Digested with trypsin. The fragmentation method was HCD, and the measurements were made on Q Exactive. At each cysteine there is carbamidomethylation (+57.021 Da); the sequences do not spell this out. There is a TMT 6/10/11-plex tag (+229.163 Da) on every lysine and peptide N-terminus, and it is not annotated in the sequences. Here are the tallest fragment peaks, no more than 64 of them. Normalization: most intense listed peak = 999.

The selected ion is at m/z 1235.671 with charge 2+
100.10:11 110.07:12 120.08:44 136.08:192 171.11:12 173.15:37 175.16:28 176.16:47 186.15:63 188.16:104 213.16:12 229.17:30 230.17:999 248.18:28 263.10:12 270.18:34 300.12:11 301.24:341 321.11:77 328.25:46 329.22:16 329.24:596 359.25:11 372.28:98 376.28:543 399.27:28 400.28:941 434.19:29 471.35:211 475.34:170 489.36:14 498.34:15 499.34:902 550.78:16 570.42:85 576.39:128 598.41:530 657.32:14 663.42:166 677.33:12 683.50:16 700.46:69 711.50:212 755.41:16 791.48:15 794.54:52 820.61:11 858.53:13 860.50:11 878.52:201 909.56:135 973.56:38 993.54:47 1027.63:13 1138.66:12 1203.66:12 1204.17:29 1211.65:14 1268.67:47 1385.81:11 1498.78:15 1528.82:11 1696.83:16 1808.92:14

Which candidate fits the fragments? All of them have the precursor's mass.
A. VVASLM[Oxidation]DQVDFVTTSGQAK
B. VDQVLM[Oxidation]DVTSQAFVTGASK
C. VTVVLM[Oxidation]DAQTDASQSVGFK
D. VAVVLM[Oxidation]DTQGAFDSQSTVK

Select D (VAVVLM[Oxidation]DTQGAFDSQSTVK). Matched ions (b and y): 4 for A, 3 for B, 3 for C and 16 for D.

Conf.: confident, 99%
Identified fragments:
- imm. F, 120.08
- internal AV, 171.11
- internal VL, 213.16
- cleaved tag, 230.17
- internal FD, 263.10
- internal AVV, 270.18
- a1, 301.24
- b1, 329.24
- y1-NH3, 359.25
- a2, 372.28
- y1, 376.28
- b2, 400.28
- a3, 471.35
- y2, 475.34
- b3, 499.34
- a4, 570.42
- y3, 576.39
- b4, 598.41
- y4, 663.42
- a5, 683.50
- b5, 711.50
- y5, 791.48
- b6-CH4SO, 794.54
- b6, 858.53
- y6-H2O, 860.50
- y6, 878.52
- b7-CH4SO, 909.56
- b7, 973.56
- y7, 993.54
- b9-CH4SO, 1138.66
- parent-CH4SO 2+, 1203.66
- parent-CH4SO 2+ isotope, 1204.17
- y9, 1211.65
- y10, 1268.67
- b13-CH4SO, 1528.82
- y15-CH4SO, 1808.92